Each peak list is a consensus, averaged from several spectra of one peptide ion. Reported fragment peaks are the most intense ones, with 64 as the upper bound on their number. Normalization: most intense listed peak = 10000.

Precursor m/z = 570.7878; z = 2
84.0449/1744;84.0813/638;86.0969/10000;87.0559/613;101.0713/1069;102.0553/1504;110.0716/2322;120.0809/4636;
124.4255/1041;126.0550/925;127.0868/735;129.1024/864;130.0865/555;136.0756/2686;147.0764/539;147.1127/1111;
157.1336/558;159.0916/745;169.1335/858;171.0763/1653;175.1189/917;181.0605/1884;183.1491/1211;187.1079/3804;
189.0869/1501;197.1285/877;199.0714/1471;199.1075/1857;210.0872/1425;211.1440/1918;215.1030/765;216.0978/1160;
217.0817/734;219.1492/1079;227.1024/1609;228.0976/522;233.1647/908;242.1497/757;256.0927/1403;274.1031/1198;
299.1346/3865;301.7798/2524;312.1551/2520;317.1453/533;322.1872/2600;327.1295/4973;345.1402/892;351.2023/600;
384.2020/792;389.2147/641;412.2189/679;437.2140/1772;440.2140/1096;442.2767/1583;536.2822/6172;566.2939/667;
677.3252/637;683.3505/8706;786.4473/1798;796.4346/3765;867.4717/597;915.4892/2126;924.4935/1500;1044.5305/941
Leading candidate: ESGALFVDRF (99%)
Mods: none
Chemical formula: C52H77N13O16
Protein match: Inorganic pyrophosphatase (ppa, P0A7A9)
Protein positions: 36-45
Order not shown by the fragments: E1-S2, R9-F10
Assigned peaks: 322.1872 (y2), 437.2140 (y3), 536.2822 (y4), 683.3505 (y5), 796.4346 (y6), 867.4717 (y7), 924.4935 (y8), 217.0817 (b2), 274.1031 (b3), 345.1402 (b4), 199.0714 (b2-H2O), 256.0927 (b3-H2O), 327.1295 (b4-H2O), 440.2140 (b5-H2O), 102.0553 (a1), 189.0869 (a2), 317.1453 (a4), 187.1079 (internal-VD-CO), 215.1030 (internal-VD), 216.0978 (internal-SGA), 242.1497 (internal-GAL), 389.2147 (internal-GALF), 84.0449 (immonium E-H2O), 86.0969 (immonium L/I), 120.0809 (immonium F)

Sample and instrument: Source species: Escherichia coli. MS/MS fragmentation: HCD.